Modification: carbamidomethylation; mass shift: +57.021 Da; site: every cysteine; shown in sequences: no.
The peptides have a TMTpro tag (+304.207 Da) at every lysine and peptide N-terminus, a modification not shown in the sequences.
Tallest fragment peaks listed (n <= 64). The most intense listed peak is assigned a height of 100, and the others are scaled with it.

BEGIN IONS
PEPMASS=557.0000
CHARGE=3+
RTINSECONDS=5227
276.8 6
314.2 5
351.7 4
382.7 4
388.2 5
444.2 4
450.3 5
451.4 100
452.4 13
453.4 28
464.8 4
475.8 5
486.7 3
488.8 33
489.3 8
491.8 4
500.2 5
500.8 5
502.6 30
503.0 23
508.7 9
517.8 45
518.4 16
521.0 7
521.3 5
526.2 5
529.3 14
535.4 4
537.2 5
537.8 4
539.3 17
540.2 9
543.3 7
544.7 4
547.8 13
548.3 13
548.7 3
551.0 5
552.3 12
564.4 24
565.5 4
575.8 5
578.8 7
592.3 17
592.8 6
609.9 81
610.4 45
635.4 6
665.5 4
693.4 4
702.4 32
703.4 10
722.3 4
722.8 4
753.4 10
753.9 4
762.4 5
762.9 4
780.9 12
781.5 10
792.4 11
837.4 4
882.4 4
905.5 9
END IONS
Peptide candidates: {"LCGEIVELK": "uncertain", "LELMNAELK": "uncertain", "LMDQLEALK": "outside chance"}
Another sequence also explains some of the peaks.
Measured neutral mass: 1667.978 Da
Explained peaks (first sequence): y1 (451.4), y1 isotope (452.4), y5++ (453.4), b6++ (488.8), y6++ (517.8), y2 (564.4), y2 isotope (565.5), b8++ (609.9), b3 (635.4), y3 (693.4), y4 (792.4), y5 (905.5)

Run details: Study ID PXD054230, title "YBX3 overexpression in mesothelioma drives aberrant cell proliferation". The sample under study is from Homo sapiens. Protein cleavage by trypsin. Instrument = Orbitrap Fusion Lumos; fragmentation = CID. Fragment tolerance: 0.5 m/z.